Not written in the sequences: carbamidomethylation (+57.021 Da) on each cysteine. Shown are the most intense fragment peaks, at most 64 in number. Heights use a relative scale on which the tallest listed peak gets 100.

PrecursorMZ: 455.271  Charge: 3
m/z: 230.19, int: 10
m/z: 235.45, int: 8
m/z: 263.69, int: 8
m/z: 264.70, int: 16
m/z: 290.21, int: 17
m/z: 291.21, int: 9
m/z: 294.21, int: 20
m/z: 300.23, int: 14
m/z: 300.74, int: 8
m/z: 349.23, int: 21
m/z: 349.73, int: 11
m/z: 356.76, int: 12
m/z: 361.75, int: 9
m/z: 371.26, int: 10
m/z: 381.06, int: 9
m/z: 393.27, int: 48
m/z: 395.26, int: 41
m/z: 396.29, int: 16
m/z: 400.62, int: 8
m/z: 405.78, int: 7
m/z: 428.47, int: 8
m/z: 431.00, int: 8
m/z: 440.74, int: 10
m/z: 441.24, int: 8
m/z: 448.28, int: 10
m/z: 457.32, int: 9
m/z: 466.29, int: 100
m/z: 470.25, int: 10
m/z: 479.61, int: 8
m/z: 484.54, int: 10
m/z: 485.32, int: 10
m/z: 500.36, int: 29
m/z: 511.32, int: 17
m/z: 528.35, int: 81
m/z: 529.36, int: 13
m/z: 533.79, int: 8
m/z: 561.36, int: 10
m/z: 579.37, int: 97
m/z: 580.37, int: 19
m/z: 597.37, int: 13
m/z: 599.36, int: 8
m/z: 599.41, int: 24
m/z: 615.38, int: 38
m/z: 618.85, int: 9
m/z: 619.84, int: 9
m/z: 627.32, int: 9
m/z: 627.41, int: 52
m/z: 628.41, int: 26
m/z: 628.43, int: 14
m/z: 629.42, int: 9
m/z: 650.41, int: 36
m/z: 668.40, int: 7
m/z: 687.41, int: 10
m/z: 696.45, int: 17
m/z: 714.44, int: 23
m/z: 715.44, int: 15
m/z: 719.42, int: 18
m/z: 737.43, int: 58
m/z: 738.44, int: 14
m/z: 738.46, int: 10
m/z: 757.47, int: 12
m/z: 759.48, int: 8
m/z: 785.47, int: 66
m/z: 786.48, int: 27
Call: KRTAAVSAIATKF, 99%
Modified residues: none
Backbone bonds with an ion: 8 of 12
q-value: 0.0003
Protein: Ketimine reductase mu-crystallin (CRYM, Q14894)
Protein positions: 118-130
Taxon: Homo sapiens
Specificity: one end was not made by the enzyme
Order taken from the database: K1-A4, K12-F13
Assignments: y2 = 294.21, y3 = 395.26, y4 = 466.29, y5 = 579.37, y6 = 650.41, y7 = 737.43, b4 = 457.32, b5 = 528.35, b5 2+ = 264.70, b6 = 627.41, b7 = 714.44, b8 = 785.47, b8 2+ = 393.27, b10 2+ = 485.32, y4-H2O = 448.28, y5-H2O = 561.36, b5-NH3 = 511.32, b7-H2O = 696.45, a5 = 500.36, b5 isotope = 529.36, y5 isotope = 580.37, b6 isotope = 628.41, y7 isotope = 738.44, b8 isotope = 786.48

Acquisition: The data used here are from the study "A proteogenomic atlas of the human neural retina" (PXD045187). Species sampled: Homo sapiens. Sample details: material: neural retina; clinical group: healthy (no visual impairment). The proteins had been digested by chymotrypsin. Which instrument? timsTOF Pro 2. Fragment tolerance: 0.5 m/z.